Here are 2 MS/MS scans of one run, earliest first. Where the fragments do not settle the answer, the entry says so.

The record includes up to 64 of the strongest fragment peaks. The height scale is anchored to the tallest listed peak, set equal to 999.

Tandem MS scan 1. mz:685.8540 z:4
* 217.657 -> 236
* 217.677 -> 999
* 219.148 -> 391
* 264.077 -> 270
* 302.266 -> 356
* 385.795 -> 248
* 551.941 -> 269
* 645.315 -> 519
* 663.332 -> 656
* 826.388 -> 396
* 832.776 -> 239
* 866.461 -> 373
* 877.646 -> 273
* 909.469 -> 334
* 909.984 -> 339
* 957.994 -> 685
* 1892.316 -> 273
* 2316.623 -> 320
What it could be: none found

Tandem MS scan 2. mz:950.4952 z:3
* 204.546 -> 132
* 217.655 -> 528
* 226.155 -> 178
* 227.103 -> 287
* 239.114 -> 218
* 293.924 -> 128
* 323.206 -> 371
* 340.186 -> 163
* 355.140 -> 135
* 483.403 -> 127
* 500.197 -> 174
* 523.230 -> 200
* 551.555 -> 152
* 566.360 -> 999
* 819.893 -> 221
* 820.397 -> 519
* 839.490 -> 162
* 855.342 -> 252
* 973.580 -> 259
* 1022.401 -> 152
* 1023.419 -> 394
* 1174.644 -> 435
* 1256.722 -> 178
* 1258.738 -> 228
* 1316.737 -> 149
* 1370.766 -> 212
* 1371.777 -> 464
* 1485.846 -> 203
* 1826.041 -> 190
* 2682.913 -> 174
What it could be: not identified

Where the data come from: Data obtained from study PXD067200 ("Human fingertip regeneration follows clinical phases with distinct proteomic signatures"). The sample material stems from Homo sapiens. Conditions of this sample: material: wound fluid; clinical group: fingertip amputation wound; treatment: silicone finger cap. Proteins were proteolysed with trypsin. Run on Q Exactive HF.